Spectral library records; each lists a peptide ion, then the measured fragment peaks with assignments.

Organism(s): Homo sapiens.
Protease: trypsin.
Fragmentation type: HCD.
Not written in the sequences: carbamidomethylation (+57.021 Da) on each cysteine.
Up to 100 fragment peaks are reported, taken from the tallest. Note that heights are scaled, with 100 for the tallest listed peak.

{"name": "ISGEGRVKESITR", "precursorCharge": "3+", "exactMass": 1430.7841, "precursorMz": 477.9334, "msms": [[101.0708, 3], [102.0486, 1], [102.0548, 9, "immonium E"], [110.0710, 6], [112.0869, 1, "immonium R-NH3"], [116.0706, 1], [117.1028, 1], [120.0803, 13], [128.1069, 1], [129.1019, 19], [130.0855, 1], [134.0443, 3], [136.0754, 6], [137.1032, 5], [137.1159, 25], [140.0700, 1], [144.0757, 1], [147.1122, 1], [155.0802, 1], [155.1269, 7], [157.1079, 1, "y1-H2O"], [158.0919, 3, "y1-NH3"], [159.0760, 3, "int. GE-CO"], [169.0598, 1, "int. GE-H2O"], [169.0966, 1], [171.0757, 3], [171.1117, 2], [173.1276, 12, "a2"], [175.1183, 17, "y1"], [181.0595, 3], [181.1381, 15], [183.1482, 2], [184.1077, 1], [185.0913, 4], [187.0706, 3, "int. GE"], [201.1227, 8, "b2"], [212.1017, 1], [216.1344, 1], [217.0811, 3, "int. ES"], [224.1470, 3], [240.1333, 1, "b3-H2O"], [242.1581, 9], [245.0751, 1], [248.1474, 4], [259.1388, 12, "y2-NH3"], [266.1583, 1], [270.1814, 1], [276.1666, 2, "y2"], [277.1953, 3], [298.1736, 1], [304.1608, 2], [310.1796, 1], [339.2112, 4], [353.1862, 1], [355.2415, 3], [415.2515, 1], [440.2392, 2, "y12^3"], [468.2602, 15], [473.2577, 3], [473.5079, 3], [476.2823, 5, "y4"], [491.3517, 4], [511.2606, 2], [514.7944, 1, "y9-NH3^2"], [523.3090, 13, "y9^2"], [533.3125, 1], [548.2759, 3], [549.3491, 1], [587.8285, 1, "y10^2"], [600.8423, 1], [601.3620, 6], [605.3231, 3, "y5"], [607.3306, 1, "y11-H2O^2"], [607.8291, 3, "y11-NH3^2"], [608.3271, 4, "y11-NH3^2+i"], [616.3386, 38, "y11^2"], [620.3914, 4], [629.8400, 1], [638.3533, 1], [642.3405, 1], [642.8302, 1], [650.8525, 6, "y12-H2O^2"], [651.3477, 10, "y12-NH3^2"], [651.8410, 4], [659.3653, 1], [659.8545, 100, "y12^2"], [660.4712, 1], [664.8486, 1], [665.3566, 2], [687.3575, 1], [694.3575, 3], [767.4160, 1]]}
Confidence in the match: 0.98

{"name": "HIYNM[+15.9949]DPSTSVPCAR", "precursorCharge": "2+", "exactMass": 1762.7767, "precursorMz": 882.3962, "msms": [[110.0711, 28, "immonium H"], [136.0759, 2, "immonium Y"], [138.0659, 4], [175.1188, 5, "y1"], [178.1337, 8], [206.1284, 2], [206.4405, 1], [223.1552, 100, "a2"], [234.1233, 2], [246.1557, 2, "y2"], [249.1587, 2, "int. IY-CO"], [251.1501, 60, "b2"], [258.0905, 2, "int. PC"], [270.1083, 3], [277.1549, 2, "int. IY"], [278.1130, 2, "int. YN"], [294.1815, 4], [347.1401, 1], [369.1875, 3], [375.1780, 1], [377.1128, 2, "int. NM[+15.9949]D"], [389.1812, 2], [396.2022, 22, "b3-H2O"], [406.1854, 3, "y3"], [414.2125, 12, "b3"], [417.1772, 1], [424.2107, 4], [443.2057, 1], [454.2288, 2], [474.0305, 1], [483.2339, 1], [486.2116, 10, "y4-NH3"], [500.2607, 2, "a4"], [503.2385, 30, "y4"], [528.2562, 5, "b4"], [533.8160, 1], [540.1751, 3, "int. YNM[+15.9949]D"], [545.2730, 2], [563.2819, 14], [563.7285, 1], [602.3102, 4, "y5"], [611.2958, 2, "b5-CH4SO"], [612.8949, 1], [673.3656, 1], [675.2908, 2, "b5"], [689.3385, 8, "y6"], [691.3766, 2], [726.3214, 8, "b6-CH4SO"], [735.8920, 2], [736.3951, 2], [790.3177, 10, "b6"], [790.3862, 3, "y7"], [811.0381, 1], [818.9313, 2], [841.3927, 2], [841.8890, 3], [847.4166, 3], [850.3957, 8, "precursor-CH4SO^2"], [859.8939, 2], [873.8809, 1, "precursor-NH3^2"], [877.4164, 3, "y8"], [931.4361, 2], [956.4601, 2, "y9-H2O"], [957.4467, 2, "y9-NH3"], [960.4954, 2], [972.4564, 1], [974.4712, 82, "y9"], [975.5663, 1], [979.9770, 1], [1024.2714, 1], [1071.4882, 1, "y10-H2O"], [1072.4818, 2], [1073.5826, 3], [1089.4980, 11, "y10"], [1090.6095, 4], [1106.7068, 1], [1112.9205, 1], [1172.5323, 5, "y11-CH4SO"], [1185.6544, 1], [1197.5463, 2, "b11-CH4SO"], [1201.6807, 10], [1243.5353, 2, "b11-H2O"], [1261.5519, 2, "b11"], [1266.8928, 1], [1286.5781, 9, "y12-CH4SO"], [1334.5593, 2], [1350.5804, 6, "y12"], [1418.2589, 1], [1432.6135, 2], [1449.6411, 36, "y13-CH4SO"], [1460.6156, 2], [1470.7836, 1], [1484.6460, 2], [1513.6400, 17, "y13"], [1545.7139, 1], [1562.7378, 4], [1563.7180, 3], [1592.8849, 1], [1605.9573, 1], [1626.7251, 2, "y14"]]}
Confidence in the match: 0.99